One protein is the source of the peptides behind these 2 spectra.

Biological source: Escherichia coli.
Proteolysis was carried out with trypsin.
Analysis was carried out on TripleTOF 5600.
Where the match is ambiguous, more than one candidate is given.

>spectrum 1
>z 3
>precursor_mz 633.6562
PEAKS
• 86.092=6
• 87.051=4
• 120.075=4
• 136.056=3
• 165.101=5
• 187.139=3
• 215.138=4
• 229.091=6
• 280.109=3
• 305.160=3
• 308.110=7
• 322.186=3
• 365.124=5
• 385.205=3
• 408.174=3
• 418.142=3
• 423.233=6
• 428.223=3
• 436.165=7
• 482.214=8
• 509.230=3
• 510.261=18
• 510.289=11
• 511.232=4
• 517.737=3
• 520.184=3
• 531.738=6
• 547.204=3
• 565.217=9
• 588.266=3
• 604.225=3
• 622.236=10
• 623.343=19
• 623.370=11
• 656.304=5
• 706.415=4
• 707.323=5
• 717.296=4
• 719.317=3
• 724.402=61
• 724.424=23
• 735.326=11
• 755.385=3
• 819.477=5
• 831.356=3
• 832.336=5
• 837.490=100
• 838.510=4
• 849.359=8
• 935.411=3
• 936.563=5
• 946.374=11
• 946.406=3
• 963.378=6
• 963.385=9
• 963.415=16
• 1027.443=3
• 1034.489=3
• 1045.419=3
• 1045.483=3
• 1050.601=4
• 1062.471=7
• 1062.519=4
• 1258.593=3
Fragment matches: 215.138 (internal IT), 280.109 (a2), 305.160 (y2-NH3), 308.110 (b2), 322.186 (y2), 365.124 (b3), 408.174 (a4), 418.142 (internal C[Carbamidomethyl]GAE), 423.233 (y3), 436.165 (b4), 510.261 (y4), 547.204 (b5-H2O), 565.217 (b5), 604.225 (b6-H2O), 622.236 (b6), 623.343 (y5), 707.323 (a7), 717.296 (b7-H2O), 724.402 (y6), 735.326 (b7), 819.477 (y7-H2O), 831.356 (b8-H2O), 832.336 (b8-NH3), 837.490 (y7), 849.359 (b8), 935.411 (a9), 936.563 (y8), 946.374 (b9-NH3), 963.385 (b9), 1050.601 (y9), 1062.471 (b10), 1258.593 (b12-H2O)
Likeliest peptide: FC[Carbamidomethyl]GAEGLNNVITLSTFR (0.99)

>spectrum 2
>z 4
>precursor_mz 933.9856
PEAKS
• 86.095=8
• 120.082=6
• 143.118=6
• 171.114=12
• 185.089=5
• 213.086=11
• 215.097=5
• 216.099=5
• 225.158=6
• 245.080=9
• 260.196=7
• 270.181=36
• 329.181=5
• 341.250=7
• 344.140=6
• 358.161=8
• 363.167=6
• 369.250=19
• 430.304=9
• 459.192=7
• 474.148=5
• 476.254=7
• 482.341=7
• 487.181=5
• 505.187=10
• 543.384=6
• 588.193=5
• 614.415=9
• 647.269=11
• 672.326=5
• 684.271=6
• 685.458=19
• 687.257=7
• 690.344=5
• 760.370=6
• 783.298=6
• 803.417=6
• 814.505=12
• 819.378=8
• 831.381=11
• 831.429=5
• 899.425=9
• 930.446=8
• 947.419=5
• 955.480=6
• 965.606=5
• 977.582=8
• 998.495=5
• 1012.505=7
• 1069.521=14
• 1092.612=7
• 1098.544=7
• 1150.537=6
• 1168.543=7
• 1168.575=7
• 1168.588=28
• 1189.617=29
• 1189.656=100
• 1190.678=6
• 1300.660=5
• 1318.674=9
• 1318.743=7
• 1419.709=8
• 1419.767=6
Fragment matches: 86.095 (imm(L/I)), 120.082 (imm(F)), 143.118 (a2), 171.114 (b2), 213.086 (internal PD), 216.099 (internal SQ), 245.080 (internal DE), 260.196 (y2), 270.181 (b3), 329.181 (internal SQL), 358.161 (internal IDE), 363.167 (internal FSQ), 369.250 (b4), 430.304 (y4), 474.148 (internal DEND), 476.254 (internal IFSQ), 482.341 (b5), 543.384 (y5), 614.415 (y6), 647.269 (internal PDYEAA), 685.458 (y7), 814.505 (y8), 955.480 (b9), 977.582 (y9), 1069.521 (b10), 1092.612 (y10), 1168.588 (b11), 1189.656 (y11), 1300.660 (y12-H2O), 1318.674 (y12), 1419.709 (y13)
Likeliest peptide: AVVVIDENDNVIFSQLVDEITTEPDYEAALAVLK (0.99)

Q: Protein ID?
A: Thiol peroxidase (tpx, P0A864).

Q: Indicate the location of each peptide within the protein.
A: FCGAEGLNNVITLSTFR (94-110), AVVVIDENDNVIFSQLVDEITTEPDYEAALAVLK (134-167).

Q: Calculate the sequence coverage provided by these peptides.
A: 30% of the sequence (51 out of 168 residues).